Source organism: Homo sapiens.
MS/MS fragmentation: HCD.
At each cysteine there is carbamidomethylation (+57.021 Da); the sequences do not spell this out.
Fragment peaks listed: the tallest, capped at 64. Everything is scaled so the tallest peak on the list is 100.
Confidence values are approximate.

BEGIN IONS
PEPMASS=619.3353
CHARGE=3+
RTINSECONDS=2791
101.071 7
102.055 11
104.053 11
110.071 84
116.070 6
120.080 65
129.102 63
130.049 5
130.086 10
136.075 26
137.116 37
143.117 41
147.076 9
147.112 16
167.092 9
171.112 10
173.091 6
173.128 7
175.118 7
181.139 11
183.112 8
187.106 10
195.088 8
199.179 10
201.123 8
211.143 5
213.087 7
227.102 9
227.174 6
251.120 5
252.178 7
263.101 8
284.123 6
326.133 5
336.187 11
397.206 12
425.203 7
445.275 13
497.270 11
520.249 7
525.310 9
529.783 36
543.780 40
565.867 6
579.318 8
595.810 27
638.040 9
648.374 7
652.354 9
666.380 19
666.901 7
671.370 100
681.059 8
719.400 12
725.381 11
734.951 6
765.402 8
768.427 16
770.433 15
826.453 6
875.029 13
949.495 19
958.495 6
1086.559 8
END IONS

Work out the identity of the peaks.
147.112 y1 | 445.275 y5 | 671.370 y7 | 336.187 y7(2+) | 770.433 y8 | 595.810 y12(2+) | 652.354 y13(2+) | 326.133 b3 | 425.203 b4 | 666.380 b6 | 949.495 b9 | 1086.559 b10 | 543.780 b10(2+) | 129.102 y1-H2O | 130.086 y1-NH3 | 648.374 b6-H2O | 183.112 a2 | 397.206 a4 | 284.123 int PEG | 520.249 int PEGHV | 101.071 Imm-Q | 102.055 Imm-E | 110.071 Imm-H

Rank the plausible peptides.
[Gln->pyro-Glu]-QVDVKLPEGHVPEGAGLK
Match probability: 99%

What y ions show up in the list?
y1, y5, y7, y8, y12 and y13.